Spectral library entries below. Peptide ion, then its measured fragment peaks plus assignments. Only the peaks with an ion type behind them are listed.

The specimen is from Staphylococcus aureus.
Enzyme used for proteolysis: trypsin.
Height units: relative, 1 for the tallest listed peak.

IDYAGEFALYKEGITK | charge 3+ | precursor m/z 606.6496
129.102 , 0.804 = y1-18
130.086 , 0.111 = y1-17
136.076 , 1.000 = imm Y
147.113 , 0.220 = y1
201.124 , 0.331 = a2
229.119 , 0.182 = b2
248.160 , 0.161 = y2
258.108 , 0.138 = internal AGE
292.129 , 0.126 = internal YAG
334.138 , 0.100 = internal GEF
350.132 , 0.085 = internal DYA
405.180 , 0.119 = internal AGEF
418.263 , 0.092 = y4
585.329 , 0.152 = y10^2
675.405 , 0.100 = y6
678.367 , 0.264 = y12^2
713.887 , 0.220 = y13^2
795.419 , 0.186 = y14^2
838.467 , 0.245 = y7
852.936 , 0.138 = y15^2
951.553 , 0.237 = y8
1022.589 , 0.190 = y9
1169.661 , 0.164 = y10
Probability correct: 0.99

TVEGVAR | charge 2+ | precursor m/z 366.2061
72.081 , 0.105 = imm V
74.061 , 0.061 = a1
84.045 , 0.030 = imm E-18
102.056 , 0.012 = imm E
158.093 , 0.013 = y1-17
173.129 , 1.000 = a2
175.119 , 0.066 = y1
183.113 , 0.011 = b2-18
201.124 , 0.176 = b2
229.132 , 0.037 = y2-17
246.157 , 0.039 = y2
268.129 , 0.016 = internal VEG-18
286.140 , 0.016 = internal VEG
345.225 , 0.011 = y3
402.246 , 0.184 = y4
513.279 , 0.048 = y5-18
531.290 , 0.425 = y5
630.357 , 0.018 = y6
Probability correct: 0.99

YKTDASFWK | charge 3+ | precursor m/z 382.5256
84.081 , 0.933 = imm K-17
120.081 , 0.650 = imm F
129.102 , 0.993 = y1-18
130.086 , 0.264 = y1-17
136.076 , 1.000 = imm Y
147.113 , 0.370 = y1
159.092 , 0.462 = imm W
240.633 , 0.061 = y3^2
275.139 , 0.074 = b2-17
284.151 , 0.071 = y4^2
292.166 , 0.118 = b2
316.166 , 0.126 = y2-17
333.192 , 0.537 = y2
480.260 , 0.250 = y3
491.751 , 0.075 = y8^2
508.239 , 0.103 = b4
567.291 , 0.248 = y4
638.326 , 0.058 = y5
854.400 , 0.092 = y7
Probability correct: 0.99